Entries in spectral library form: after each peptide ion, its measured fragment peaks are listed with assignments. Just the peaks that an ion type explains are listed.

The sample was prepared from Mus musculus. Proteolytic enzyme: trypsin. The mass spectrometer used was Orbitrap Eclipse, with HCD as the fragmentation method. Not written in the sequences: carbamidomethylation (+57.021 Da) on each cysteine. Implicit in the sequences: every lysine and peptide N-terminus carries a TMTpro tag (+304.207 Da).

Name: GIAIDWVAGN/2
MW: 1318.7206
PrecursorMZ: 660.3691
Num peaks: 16
159.092 505 imm W
171.113 24 int VA
173.056 45 y2-NH3
190.082 70 y2
229.119 25 int ID
261.119 68 y3
274.119 26 int DW-CO
302.114 41 int DW
362.236 38 b1
447.325 32 a2
475.320 123 b2
546.357 350 b3
774.468 999 b5
932.550 106 a6
960.547 225 b6
1059.617 50 b7
P(correct): 99%

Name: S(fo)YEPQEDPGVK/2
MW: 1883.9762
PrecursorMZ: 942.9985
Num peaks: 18
305.214 78 cleaved tag
420.241 60 b1
451.320 274 y1
470.188 79 int PQED
550.388 53 y2
555.310 54 a2
583.305 76 b2
607.409 47 y3
684.352 124 a3
704.462 999 y4
712.347 422 b3
819.488 57 y5
937.459 65 b5
948.532 33 y6
1066.500 76 b6
1173.642 192 y8
1181.527 447 b7
1335.598 36 b9
P(correct): 90%

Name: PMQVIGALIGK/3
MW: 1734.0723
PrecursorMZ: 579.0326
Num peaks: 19
171.113 48 int IG
242.150 54 int IGA
270.181 41 int VIG
305.215 111 cleaved tag
451.320 194 y1
505.314 29 a2
508.342 817 y2
533.308 302 b2
621.426 316 y3
633.372 60 a3
661.367 999 b3
732.440 86 a4
734.510 35 y4
760.435 762 b4
862.568 60 y6
873.519 81 b5
930.540 174 b6
973.583 35 a7
1001.578 242 b7
P(correct): 99%

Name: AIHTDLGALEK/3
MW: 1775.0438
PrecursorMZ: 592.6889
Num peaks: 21
110.071 427 imm H
305.215 129 cleaved tag
313.701 304 b3++
364.225 149 b4++
376.252 352 b1
412.733 255 b5-H2O++
421.738 999 b5++
451.320 581 y1
461.341 69 a2
478.280 91 b6++
489.336 710 b2
497.786 102 b7-H2O++
506.791 447 b7++
542.310 131 b8++
562.353 73 y2-H2O
580.363 516 y2
626.395 132 b3
693.447 312 y3
764.484 120 y4
821.505 256 y5
934.590 64 y6
P(correct): 99%

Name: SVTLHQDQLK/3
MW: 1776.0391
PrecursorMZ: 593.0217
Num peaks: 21
110.071 610 imm H
305.215 161 cleaved tag
392.247 137 b1
421.757 196 b5++
451.320 894 y1
485.787 162 b6++
491.315 189 b2
536.808 165 y6++
543.300 441 b7++
564.405 373 y2
574.352 230 b3-H2O
587.345 141 p-NH3+++
607.329 165 b8++
675.437 150 y3-NH3
677.453 167 a4
687.437 178 b4-H2O
692.463 251 y3
705.447 999 b4
807.490 391 y4
842.505 135 b5
935.549 231 y5
P(correct): 99%